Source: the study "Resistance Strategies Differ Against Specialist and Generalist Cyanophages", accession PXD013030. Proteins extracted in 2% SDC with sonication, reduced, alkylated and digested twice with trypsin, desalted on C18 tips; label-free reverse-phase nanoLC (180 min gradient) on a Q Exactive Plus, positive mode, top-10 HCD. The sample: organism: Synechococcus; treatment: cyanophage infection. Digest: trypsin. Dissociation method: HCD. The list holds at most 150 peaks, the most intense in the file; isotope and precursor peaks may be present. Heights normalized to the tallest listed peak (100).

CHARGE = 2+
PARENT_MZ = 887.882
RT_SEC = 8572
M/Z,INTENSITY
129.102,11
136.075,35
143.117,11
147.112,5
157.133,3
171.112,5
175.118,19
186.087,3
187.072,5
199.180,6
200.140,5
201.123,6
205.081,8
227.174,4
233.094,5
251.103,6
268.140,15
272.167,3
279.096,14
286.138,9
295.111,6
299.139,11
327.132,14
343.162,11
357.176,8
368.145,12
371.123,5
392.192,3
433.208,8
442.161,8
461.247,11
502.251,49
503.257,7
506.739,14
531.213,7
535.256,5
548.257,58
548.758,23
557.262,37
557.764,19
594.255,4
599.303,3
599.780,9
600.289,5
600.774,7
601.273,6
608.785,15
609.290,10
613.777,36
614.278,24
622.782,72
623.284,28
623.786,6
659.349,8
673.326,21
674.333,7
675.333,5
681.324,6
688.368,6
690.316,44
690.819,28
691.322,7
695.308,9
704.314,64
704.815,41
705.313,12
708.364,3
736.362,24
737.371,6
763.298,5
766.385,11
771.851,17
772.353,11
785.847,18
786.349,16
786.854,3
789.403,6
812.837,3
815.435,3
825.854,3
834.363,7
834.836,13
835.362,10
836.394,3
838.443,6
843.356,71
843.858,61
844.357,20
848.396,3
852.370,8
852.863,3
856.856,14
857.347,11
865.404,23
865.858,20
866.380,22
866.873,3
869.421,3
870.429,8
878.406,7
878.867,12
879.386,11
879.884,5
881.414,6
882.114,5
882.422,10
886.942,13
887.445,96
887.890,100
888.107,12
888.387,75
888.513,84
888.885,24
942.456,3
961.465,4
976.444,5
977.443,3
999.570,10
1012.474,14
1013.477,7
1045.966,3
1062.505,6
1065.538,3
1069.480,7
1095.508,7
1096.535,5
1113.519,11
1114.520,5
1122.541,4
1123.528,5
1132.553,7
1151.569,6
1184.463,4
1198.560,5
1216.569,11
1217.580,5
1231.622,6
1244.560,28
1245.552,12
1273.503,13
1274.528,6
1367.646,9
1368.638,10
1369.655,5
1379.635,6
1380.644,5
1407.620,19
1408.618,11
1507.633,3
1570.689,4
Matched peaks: 205.081 y2+ | 368.145 y3+ | 531.213 y4+ | 763.298 y6+ | 1273.503 y10+ | 1507.633 y12+ | 268.140 b2+ | 502.251 b4+ | 599.303 b5+ | 736.362 b6+ | 865.404 b7+ | 433.208 b7++ | 1012.474 b8+ | 506.739 b8++ | 1113.519 b9+ | 557.262 b9++ | 1244.560 b10+ | 622.782 b10++ | 1407.620 b11+ | 704.314 b11++ | 1570.689 b12+ | 785.847 b12++ | 843.356 b13++ | 187.072 y2-H2O+ | 1095.508 b9-H2O+ | 548.257 b9-H2O++ | 613.777 b10-H2O++ | 695.308 b11-H2O++ | 834.363 b13-H2O++ | 834.836 b13-NH3++ | 708.364 a6+ | 1216.569 a10+ | 1379.635 a11+ | 878.867 prec-H2O++ | 887.890 prec++ | 233.094 internal TM | 251.103 internal YD-CO | 279.096 internal YD | 295.111 internal MY | 299.139 internal YY-CO | 327.132 internal YY | 442.161 internal YYD | 136.075 imm. Y | 503.257 b4+ isotope | 548.758 b9-H2O++ isotope | 557.764 b9++ isotope | 614.278 b10-H2O++ isotope | 623.284 b10++ isotope | 623.786 b10++ 2nd isotope | 704.815 b11++ isotope | 705.313 b11++ 2nd isotope | 737.371 b6+ isotope | 786.349 b12++ isotope | 786.854 b12++ 2nd isotope | 843.858 b13++ isotope | 844.357 b13++ 2nd isotope | 888.387 prec++ isotope | 888.885 prec++ 2nd isotope | 1013.477 b8+ isotope | 1114.520 b9+ isotope | 1217.580 a10+ isotope | 1245.552 b10+ isotope | 1380.644 a11+ isotope | 1408.618 b11+ isotope
Top candidate: [-17.0265]-QRPHPHEFTMYYDA (99%)
Chemical formula: C81H107N21O23S; Calculated mass: 1773.7569 Da; Explained intensity: 60%; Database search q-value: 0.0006